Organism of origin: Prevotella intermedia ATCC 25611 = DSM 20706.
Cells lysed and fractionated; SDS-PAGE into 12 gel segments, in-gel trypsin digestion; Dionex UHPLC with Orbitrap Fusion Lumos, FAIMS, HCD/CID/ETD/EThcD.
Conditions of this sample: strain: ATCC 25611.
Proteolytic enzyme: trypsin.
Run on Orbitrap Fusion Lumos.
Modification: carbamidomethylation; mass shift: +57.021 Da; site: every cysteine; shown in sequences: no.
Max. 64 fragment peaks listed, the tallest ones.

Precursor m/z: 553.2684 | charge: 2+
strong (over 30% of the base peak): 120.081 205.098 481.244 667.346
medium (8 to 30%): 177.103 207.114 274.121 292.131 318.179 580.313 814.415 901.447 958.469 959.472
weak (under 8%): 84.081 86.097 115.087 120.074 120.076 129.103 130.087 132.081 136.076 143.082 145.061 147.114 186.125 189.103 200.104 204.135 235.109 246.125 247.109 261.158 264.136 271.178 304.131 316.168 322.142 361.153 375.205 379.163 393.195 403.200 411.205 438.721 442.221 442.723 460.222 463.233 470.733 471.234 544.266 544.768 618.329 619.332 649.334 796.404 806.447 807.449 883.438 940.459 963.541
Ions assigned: 147.114 -> y1 +K, 204.135 -> y2 +G, 261.158 -> y3 +G, 318.179 -> y4 +G, 481.244 -> y5 +Y, 580.313 -> y6 +V, 667.346 -> y7 +S, 814.415 -> y8 +F, 901.447 -> y9 +S, 958.469 -> y10 +G, 205.098 -> b2 +FG, 292.131 -> b3 +S, 129.103 -> y1-H2O, 130.087 -> y1-NH3, 186.125 -> y2-H2O, 649.334 -> y7-H2O, 796.404 -> y8-H2O, 883.438 -> y9-H2O, 442.221 -> y9-H2O++, 940.459 -> y10-H2O, 470.733 -> y10-H2O++, 274.121 -> b3-H2O, 177.103 -> a2, 264.136 -> a3, 544.266 -> parent-H2O++, 145.061 -> int(GS), 207.114 -> int(SF-CO), 235.109 -> int(SF), 304.131 -> int(SFS-H2O), 322.142 -> int(SFS), 379.163 -> int(GSFS), 84.081 -> Imm-K-NH3, 120.081 -> Imm-F, 136.076 -> Imm-Y, 442.723 -> y9-H2O++ iso1, 959.472 -> y10 iso1
Interpretation: FGSFSVYGGGK
Estimated confidence: 99%
Also possible: none in contention
PTMs: none
Calculated monoisotopic mass: 1104.5240 Da
Precursor mass error: -1.6 ppm
Matched intensity: 87%
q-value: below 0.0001
Measured neutral mass: 1104.522 Da
Residues whose order the peaks leave open: none